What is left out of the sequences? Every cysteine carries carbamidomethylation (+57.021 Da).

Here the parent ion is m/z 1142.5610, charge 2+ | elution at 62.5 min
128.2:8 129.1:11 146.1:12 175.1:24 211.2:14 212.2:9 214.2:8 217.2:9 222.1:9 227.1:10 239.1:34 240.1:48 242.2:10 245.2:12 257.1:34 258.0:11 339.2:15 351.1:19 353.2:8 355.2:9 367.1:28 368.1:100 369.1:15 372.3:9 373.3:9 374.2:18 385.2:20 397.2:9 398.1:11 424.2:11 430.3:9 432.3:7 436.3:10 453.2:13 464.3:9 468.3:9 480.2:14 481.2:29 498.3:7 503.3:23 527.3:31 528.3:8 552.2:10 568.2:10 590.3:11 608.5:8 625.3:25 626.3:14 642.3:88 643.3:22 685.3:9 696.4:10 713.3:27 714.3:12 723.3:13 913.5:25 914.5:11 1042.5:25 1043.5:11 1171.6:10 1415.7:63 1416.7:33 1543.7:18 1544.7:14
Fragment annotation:
ion	m/z
y1	175.1
b2-H2O	239.1
b2-NH3	240.1
b2	257.1
b3-H2O	367.1
b3-NH3	368.1
b3-NH3 iso1	369.1
b3	385.2
y3	432.3
b4-H2O	480.2
b4-NH3	481.2
b4	498.3
y4-H2O	527.3
y4-H2O iso1	528.3
b5-NH3	552.2
y5-NH3	625.3
b6	626.3
y5	642.3
y5 iso1	643.3
y6-NH3	696.4
y6	713.3
y6 iso1	714.3
b7-H2O	723.3
y8	913.5
y8 iso1	914.5
y9	1042.5
y9 iso1	1043.5
y10	1171.6
y12	1415.7
y12 iso1	1416.7
y14	1543.7
y14 iso1	1544.7
Likeliest peptide: QQQLAGN[Deamidated]GAPFEESLAPLQER
Confidence in the match: strong
Close rivals: none close
Elemental formula: C98H154N28O35 | Calculated mass: 2283.1131 Da | Share of listed intensity explained: 70% | Bond coverage: 13 of 20 | From protein: Signal transducer and activator of transcription 6 (STAT6, P42226) | Position in protein: 207-227

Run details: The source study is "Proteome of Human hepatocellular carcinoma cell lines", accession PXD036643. This one is from Homo sapiens. Sample details: run type: fraction series; strain: HCCLM3; material: cultured cells; health: hepatocellular carcinoma; medium: DMEM with 10% fetal bovine serum; extract: whole-cell lysate tryptic peptides, high-pH reversed-phase fractionated; fraction: 3. The sample was digested using trypsin. Fragmentation: HCD; instrument: Q Exactive HF. Fragment tolerance: 0.5 m/z.